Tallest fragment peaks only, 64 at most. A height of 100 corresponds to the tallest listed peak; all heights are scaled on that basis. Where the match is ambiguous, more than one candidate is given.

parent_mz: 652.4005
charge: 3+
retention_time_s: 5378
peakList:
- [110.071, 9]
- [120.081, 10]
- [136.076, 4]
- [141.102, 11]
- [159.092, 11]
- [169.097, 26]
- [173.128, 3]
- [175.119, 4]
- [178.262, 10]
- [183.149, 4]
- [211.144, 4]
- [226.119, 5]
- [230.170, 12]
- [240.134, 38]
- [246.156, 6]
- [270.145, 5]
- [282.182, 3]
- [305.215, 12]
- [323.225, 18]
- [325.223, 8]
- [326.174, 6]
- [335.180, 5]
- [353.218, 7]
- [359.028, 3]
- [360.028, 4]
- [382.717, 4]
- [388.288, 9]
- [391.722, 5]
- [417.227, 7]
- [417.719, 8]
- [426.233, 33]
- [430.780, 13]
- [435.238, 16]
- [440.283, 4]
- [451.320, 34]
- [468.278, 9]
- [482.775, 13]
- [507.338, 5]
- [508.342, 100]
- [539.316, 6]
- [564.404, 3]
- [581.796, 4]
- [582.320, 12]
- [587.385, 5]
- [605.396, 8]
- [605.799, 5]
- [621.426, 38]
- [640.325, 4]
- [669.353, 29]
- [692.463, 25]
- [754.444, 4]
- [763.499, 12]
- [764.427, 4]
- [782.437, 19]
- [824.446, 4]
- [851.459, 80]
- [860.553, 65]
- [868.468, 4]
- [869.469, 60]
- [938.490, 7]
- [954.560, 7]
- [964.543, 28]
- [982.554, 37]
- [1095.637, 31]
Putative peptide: (tmtpro)-YNSLSILPAALGK(tmtpro)
Assignment confidence: 99%
Modified residues: a TMTpro tag on the N-terminus and a TMTpro tag on K13 | Molecular formula: C78[13C]14H153N17[15N]4O24 | Monoisotopic mass: 1954.1748 Da | Error: +2.5 ppm | From protein: Prostamide/prostaglandin F synthase (Prxl2b, Q9DB60) | Position in protein: 108-120 | Protein's organism: Mus musculus | Observed mass: 1954.180 Da
Fragment matches: 451.320 (y1), 508.342 (y2), 621.426 (y3), 692.463 (y4), 763.499 (y5), 860.553 (y6), 430.780 (y6(2+)), 587.385 (y9(2+)), 468.278 (b1), 582.320 (b2), 669.353 (b3), 782.437 (b4), 869.469 (b5), 982.554 (b6), 1095.637 (b7), 764.427 (b4-H2O), 851.459 (b5-H2O), 964.543 (b6-H2O), 440.283 (a1), 754.444 (a4), 954.560 (a6), 141.102 (PA-CO internal), 169.097 (PA internal), 183.149 (LP-CO internal), 211.144 (LP internal), 240.134 (PAA internal), 282.182 (LPA internal), 353.218 (LPAA internal), 136.076 (Imm-Y), 305.215 (cleaved tag)

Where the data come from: organism=Mus musculus. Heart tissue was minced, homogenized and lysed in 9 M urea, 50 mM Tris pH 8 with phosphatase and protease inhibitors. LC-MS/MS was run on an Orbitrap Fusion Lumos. The sample: material: heart. Digested with trypsin. MS/MS on Orbitrap Fusion Lumos, fragmentation by HCD.